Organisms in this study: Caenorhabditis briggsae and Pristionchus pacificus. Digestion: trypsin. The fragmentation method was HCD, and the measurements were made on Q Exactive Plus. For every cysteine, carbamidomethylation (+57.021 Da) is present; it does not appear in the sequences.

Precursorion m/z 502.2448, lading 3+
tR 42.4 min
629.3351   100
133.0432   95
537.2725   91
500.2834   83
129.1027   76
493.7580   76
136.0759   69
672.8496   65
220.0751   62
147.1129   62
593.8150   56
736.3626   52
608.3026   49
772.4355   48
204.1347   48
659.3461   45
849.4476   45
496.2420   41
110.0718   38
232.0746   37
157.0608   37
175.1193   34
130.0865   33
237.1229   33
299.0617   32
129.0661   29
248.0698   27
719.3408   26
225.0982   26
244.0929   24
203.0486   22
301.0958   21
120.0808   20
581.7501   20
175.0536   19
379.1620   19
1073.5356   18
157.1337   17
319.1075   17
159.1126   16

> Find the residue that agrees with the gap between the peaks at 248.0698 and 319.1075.
The residue mass of alanine (A) is 71.0371, which matches the gap of 71.0377.

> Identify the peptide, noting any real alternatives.
CSAISHIQSGPYGK, 0.99

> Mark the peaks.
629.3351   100 y12 2+
133.0432   95 a1
537.2725   91 y10 2+
500.2834   83 ?
129.1027   76 y1-H2O
493.7580   76 y9 2+
136.0759   69 imm Y
672.8496   65 y13 2+
220.0751   62 a2
147.1129   62 y1
593.8150   56 y11 2+
736.3626   52 y7
608.3026   49 y6
772.4355   48 ?
204.1347   48 y2
659.3461   45 ?
849.4476   45 y8
496.2420   41 parent-H2O 3+
110.0718   38 imm H
232.0746   37 ?
157.0608   37 ?
175.1193   34 ?
130.0865   33 y1-NH3
237.1229   33 ?
299.0617   32 ?
129.0661   29 ?
248.0698   27 b2
719.3408   26 y7-NH3
225.0982   26 internal-SH
244.0929   24 ?
203.0486   22 ?
301.0958   21 b3-H2O
120.0808   20 ?
581.7501   20 ?
175.0536   19 ?
379.1620   19 ?
1073.5356   18 y10
157.1337   17 ?
319.1075   17 b3
159.1126   16 ?

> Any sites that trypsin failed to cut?
Count: 0.